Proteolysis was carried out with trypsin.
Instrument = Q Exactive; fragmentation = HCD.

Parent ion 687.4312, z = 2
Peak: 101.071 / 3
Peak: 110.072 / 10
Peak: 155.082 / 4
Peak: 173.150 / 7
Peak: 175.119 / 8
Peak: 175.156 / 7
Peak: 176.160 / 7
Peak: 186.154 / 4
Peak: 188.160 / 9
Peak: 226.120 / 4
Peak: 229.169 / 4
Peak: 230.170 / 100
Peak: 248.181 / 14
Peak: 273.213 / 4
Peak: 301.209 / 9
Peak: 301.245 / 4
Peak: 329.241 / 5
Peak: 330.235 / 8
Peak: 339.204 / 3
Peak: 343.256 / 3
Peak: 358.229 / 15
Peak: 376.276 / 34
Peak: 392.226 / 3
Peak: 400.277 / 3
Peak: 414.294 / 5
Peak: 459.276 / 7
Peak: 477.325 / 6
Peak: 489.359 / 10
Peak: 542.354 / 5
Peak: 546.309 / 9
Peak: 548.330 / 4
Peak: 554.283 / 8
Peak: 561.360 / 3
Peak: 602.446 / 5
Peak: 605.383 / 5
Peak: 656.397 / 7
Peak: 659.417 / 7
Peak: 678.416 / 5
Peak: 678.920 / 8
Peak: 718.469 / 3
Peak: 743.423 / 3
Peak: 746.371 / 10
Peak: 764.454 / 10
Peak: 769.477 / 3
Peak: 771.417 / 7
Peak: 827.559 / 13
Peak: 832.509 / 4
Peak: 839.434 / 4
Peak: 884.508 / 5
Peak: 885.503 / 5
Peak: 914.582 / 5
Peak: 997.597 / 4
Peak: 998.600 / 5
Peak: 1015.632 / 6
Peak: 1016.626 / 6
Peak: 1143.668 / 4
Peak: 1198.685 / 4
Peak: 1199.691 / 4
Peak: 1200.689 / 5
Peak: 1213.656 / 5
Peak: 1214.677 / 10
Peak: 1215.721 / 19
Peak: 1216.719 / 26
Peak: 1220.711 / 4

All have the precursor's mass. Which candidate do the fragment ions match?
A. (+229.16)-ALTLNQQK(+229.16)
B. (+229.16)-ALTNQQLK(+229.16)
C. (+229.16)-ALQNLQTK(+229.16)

C

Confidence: 0.95
Peak labels: 101.071 imm. Q, 230.170 intact tag, 273.213 a1, 301.209 b1, 376.276 y1, 414.294 b2, 477.325 y2, 542.354 b3, 605.383 y3, 656.397 b4, 678.416 prec-H2O++, 678.920 prec-NH3++, 718.469 y4, 769.477 b5, 832.509 y5, 998.600 b7